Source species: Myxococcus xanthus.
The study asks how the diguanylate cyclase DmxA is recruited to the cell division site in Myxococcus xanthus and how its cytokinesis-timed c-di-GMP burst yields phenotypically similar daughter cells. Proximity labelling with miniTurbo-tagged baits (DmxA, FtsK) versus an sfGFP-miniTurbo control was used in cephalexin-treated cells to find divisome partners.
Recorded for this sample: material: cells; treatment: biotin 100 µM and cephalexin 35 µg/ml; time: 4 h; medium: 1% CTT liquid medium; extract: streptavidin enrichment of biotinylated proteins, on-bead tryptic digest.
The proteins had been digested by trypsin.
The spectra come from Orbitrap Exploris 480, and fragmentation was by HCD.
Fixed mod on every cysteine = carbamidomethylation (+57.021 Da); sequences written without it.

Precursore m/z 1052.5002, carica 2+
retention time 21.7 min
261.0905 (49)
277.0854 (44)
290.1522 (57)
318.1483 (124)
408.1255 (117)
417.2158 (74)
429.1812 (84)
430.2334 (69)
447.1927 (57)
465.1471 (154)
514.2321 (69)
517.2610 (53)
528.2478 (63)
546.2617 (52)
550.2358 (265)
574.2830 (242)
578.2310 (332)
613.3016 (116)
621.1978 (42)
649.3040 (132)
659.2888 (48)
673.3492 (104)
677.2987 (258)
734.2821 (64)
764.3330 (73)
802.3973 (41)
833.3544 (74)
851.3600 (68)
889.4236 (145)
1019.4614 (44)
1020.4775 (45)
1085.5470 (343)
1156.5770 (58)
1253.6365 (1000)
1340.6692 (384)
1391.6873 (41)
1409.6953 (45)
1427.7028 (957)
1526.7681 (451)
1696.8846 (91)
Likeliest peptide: M(ox)EMGLVSSPAPVSEVGSGPEK
Confidence: weak
Alternatives: MEM(ox)GLVSSPAPVSEVGSGPEK [very weak]
Localization is not certain.
Measured neutral mass: 2102.986 Da
Interpreted peaks under the best match:
1253.64,y13
1427.70,y15
1526.77,y16
1340.67,y14
1085.55,y11
578.23,b5
550.24,a5
677.30,b6
574.28,y6
465.15,b4
889.42,y9
649.30,a6
408.13,b3
613.30,b6-CH4SO
673.35,y7
1696.88,y18
833.35,b8-H2O
764.33,b7
430.23,y4
514.23,b5-CH4SO
851.36,b8
1156.58,y12
517.26,y5
261.09,internal-EM
659.29,b6-H2O
1409.70,y15-H2O
277.09,b2
1019.46,b10
802.40,y8